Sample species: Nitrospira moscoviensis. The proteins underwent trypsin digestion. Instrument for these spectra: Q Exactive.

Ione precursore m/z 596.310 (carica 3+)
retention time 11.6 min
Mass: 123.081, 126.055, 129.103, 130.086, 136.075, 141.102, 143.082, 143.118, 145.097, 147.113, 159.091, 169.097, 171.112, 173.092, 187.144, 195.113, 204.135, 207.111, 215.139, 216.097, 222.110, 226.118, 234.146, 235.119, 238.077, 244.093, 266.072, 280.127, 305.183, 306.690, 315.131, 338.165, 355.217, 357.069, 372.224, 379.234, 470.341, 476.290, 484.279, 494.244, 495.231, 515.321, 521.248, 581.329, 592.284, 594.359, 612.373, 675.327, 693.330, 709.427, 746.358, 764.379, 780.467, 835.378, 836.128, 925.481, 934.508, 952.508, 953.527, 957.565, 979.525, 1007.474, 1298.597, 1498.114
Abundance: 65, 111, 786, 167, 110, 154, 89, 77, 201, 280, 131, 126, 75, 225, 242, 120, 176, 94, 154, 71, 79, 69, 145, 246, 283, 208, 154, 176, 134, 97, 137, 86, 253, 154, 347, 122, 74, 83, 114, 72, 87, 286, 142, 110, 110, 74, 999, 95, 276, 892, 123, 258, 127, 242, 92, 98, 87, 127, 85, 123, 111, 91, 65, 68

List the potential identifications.
ATPHSAQAAGDAPPPIASK
Chance of being right: 99%
Other contenders: none

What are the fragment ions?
[(129.10, "y1-H2O"), (130.09, "y1-NH3"), (141.10, "AP-CO internal"), (143.08, "AA internal"), (145.10, "a2"), (147.11, "y1"), (169.10, "AP internal"), (173.09, "b2"), (195.11, "PP internal"), (234.15, "y2"), (235.12, "PH internal"), (244.09, "AGD internal"), (305.18, "y3"), (306.69, "y6^2"), (315.13, "AAGD internal"), (338.17, "b7-H2O^2"), (355.22, "y7^2"), (379.23, "PPIA internal"), (476.29, "PPPIA internal"), (495.23, "b11-H2O^2"), (515.32, "y5"), (521.25, "PHSAQ internal"), (592.28, "PHSAQA internal"), (594.36, "y6-H2O"), (612.37, "y6"), (675.33, "b7-H2O"), (693.33, "b7"), (709.43, "y7"), (746.36, "b8-H2O"), (764.38, "b8"), (780.47, "y8"), (934.51, "y10-H2O"), (952.51, "y10")]

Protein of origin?
Phosphatidate cytidylyltransferase (cdsA, A0A0K2GB72), residues 14 to 32.

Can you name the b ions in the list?
b2, b7 and b8.